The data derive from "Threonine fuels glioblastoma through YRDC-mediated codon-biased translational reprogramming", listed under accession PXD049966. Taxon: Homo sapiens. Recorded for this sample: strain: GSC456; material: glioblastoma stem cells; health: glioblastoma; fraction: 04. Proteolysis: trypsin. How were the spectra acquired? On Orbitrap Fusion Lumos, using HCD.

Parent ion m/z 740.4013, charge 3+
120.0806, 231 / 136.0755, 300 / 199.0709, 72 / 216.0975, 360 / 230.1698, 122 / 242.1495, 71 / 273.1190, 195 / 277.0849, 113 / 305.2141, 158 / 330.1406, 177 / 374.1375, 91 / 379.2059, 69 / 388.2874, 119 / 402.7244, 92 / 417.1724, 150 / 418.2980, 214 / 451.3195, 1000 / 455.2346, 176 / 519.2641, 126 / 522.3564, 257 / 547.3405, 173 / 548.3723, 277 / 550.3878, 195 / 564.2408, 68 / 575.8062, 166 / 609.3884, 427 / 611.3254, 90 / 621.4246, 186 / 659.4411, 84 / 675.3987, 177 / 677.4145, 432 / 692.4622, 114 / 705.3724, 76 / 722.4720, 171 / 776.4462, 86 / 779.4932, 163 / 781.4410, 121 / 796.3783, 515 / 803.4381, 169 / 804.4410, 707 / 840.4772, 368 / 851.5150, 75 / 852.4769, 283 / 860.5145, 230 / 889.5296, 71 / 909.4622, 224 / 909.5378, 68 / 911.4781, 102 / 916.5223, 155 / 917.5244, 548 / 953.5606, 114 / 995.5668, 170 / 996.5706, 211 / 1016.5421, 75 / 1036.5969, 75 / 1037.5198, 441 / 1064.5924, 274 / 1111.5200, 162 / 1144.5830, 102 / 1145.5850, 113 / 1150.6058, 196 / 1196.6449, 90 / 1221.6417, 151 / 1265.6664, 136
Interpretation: (+304.21)-FDNDLQLAM(+15.99)ELSAK(+304.21)
Reliability: almost certain
PTMs: a TMTpro tag on the N-terminus, oxidation on M9 and a TMTpro tag on K14; Formula: C85[13C]14H161N19[15N]4O31S; Theoretical neutral mass: 2218.1801 Da; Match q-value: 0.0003; Measured neutral mass: 2218.182 Da
Matched peaks:
- 120.08: imm. F
- 305.21: cleaved tag
- 451.32: y1
- 522.36: y2
- 609.39: y3
- 722.47: y4
- 796.38: b4
- 851.52: y5
- 909.46: b5
- 1037.52: b6
- 1150.61: b7
- 1221.64: b8